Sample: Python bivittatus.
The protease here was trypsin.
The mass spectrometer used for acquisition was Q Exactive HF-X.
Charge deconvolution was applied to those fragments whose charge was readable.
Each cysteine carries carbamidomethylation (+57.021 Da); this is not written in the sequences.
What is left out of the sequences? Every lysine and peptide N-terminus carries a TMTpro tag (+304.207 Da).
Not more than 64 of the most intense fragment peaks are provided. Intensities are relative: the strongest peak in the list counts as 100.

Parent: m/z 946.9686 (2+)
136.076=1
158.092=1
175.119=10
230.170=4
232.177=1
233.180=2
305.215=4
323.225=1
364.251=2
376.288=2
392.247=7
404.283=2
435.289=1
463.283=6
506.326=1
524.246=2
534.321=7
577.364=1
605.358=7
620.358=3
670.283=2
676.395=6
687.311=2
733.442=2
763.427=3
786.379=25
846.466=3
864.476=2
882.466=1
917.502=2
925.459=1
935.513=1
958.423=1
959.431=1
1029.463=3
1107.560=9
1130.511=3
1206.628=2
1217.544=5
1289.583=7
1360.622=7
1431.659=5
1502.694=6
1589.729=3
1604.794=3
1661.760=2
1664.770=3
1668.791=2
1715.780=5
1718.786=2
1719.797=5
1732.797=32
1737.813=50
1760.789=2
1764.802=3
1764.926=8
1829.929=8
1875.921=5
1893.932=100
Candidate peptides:
1. SAAAASTAGDVYGYER, 99%
Modified residues: only the fixed ones; Formula: C75[13C]7H126N20[15N]2O29; Calculated mass: 1891.9237 Da; Intensity explained: 30%; Bond coverage: 12 of 15; Species: Python bivittatus; Order not shown by the fragments: G9-D10, G13-E15
Peak labels: immonium Y 136.08, y1-NH3 158.09, y1 175.12, cleaved tag 305.22, a1 364.25, b1 392.25, a2 435.29, b2 463.28, a3 506.33, y4 524.25, b3 534.32, a4 577.36, b4 605.36, y5-NH3 670.28, b5 676.40, y5 687.31, b6 763.43, y6 786.38, b7-H2O 846.47, b7 864.48, b8-H2O 917.50, b8 935.51, y8 958.42, y9 1029.46, b10 1107.56, y10 1130.51, b11 1206.63, y11 1217.54